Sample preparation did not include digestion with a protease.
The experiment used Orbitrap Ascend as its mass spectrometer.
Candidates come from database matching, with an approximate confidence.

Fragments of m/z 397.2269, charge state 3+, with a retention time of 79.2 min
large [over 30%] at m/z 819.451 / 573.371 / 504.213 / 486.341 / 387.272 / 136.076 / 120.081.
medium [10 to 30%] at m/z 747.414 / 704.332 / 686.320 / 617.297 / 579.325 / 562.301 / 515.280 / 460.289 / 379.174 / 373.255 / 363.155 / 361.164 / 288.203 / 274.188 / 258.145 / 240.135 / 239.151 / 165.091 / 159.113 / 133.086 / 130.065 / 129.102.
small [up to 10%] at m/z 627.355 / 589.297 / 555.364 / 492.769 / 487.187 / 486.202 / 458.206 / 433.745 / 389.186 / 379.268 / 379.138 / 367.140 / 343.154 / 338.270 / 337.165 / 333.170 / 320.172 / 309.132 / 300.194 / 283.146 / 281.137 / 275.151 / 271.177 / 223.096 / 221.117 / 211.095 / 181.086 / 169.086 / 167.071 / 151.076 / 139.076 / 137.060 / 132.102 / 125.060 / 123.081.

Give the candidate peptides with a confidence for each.
KEMDLSVVRL
Chance of being right: 99%

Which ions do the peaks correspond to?
  132.102 y1
  240.135 b2-H2O
  258.145 b2
  271.177 y2-NH3
  288.203 y2
  300.194 int LSV
  387.272 y3
  389.186 b3
  486.202 b4-H2O
  486.341 y4
  487.187 b4-NH3
  504.213 b4
  555.364 y5-H2O
  573.371 y5
  617.297 b5
  686.320 b6-H2O
  704.332 b6

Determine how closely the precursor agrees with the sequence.
Error in ppm: +4.4 (calculated m/z 397.2252).

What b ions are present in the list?
b2, b3, b4, b5 and b6.

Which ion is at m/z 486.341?
The ion at m/z 486.341 is y4, corresponding to the last 4 residues (VVRL), charge 1+.